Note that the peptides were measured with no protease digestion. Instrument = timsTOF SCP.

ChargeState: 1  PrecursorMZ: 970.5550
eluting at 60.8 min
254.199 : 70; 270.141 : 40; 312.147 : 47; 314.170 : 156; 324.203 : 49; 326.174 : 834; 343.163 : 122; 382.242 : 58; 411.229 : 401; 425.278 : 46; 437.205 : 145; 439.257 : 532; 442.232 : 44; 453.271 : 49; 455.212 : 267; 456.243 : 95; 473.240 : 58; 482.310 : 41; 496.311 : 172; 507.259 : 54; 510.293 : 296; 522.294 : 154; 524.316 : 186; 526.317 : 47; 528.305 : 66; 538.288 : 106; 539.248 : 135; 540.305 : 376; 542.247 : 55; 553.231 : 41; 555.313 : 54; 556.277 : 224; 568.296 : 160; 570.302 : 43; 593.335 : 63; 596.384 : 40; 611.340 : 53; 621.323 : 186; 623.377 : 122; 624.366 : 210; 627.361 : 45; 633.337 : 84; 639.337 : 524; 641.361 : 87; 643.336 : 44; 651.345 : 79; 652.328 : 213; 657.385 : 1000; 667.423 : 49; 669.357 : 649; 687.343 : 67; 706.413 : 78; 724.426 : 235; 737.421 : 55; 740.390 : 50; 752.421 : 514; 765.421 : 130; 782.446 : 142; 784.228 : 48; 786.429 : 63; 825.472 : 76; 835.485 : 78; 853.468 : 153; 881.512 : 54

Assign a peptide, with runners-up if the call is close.
ALEPIDITV, 0.99

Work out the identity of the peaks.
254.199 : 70 [?]; 270.141 : 40 [?]; 312.147 : 47 [?]; 314.170 : 156 [b3]; 324.203 : 49 [?]; 326.174 : 834 [int PID]; 343.163 : 122 [?]; 382.242 : 58 [?]; 411.229 : 401 [b4]; 425.278 : 46 [?]; 437.205 : 145 [?]; 439.257 : 532 [int PIDI]; 442.232 : 44 [?]; 453.271 : 49 [int LEPI]; 455.212 : 267 [int EPID]; 456.243 : 95 [?]; 473.240 : 58 [?]; 482.310 : 41 [?]; 496.311 : 172 [a5]; 507.259 : 54 [?]; 510.293 : 296 [?]; 522.294 : 154 [?]; 524.316 : 186 [b5]; 526.317 : 47 [?]; 528.305 : 66 [?]; 538.288 : 106 [?]; 539.248 : 135 [?]; 540.305 : 376 [int PIDIT]; 542.247 : 55 [?]; 553.231 : 41 [?]; 555.313 : 54 [?]; 556.277 : 224 [?]; 568.296 : 160 [?]; 570.302 : 43 [?]; 593.335 : 63 [?]; 596.384 : 40 [?]; 611.340 : 53 [a6]; 621.323 : 186 [b6-H2O]; 623.377 : 122 [?]; 624.366 : 210 [?]; 627.361 : 45 [?]; 633.337 : 84 [?]; 639.337 : 524 [b6]; 641.361 : 87 [?]; 643.336 : 44 [?]; 651.345 : 79 [?]; 652.328 : 213 [?]; 657.385 : 1000 [y6]; 667.423 : 49 [?]; 669.357 : 649 [?]; 687.343 : 67 [?]; 706.413 : 78 [?]; 724.426 : 235 [a7]; 737.421 : 55 [?]; 740.390 : 50 [?]; 752.421 : 514 [b7]; 765.421 : 130 [?]; 782.446 : 142 [?]; 784.228 : 48 [?]; 786.429 : 63 [y7]; 825.472 : 76 [a8]; 835.485 : 78 [?]; 853.468 : 153 [b8]; 881.512 : 54 [y8-H2O]

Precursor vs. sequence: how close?
The computed m/z is 970.5455; the error is therefore +9.7 ppm.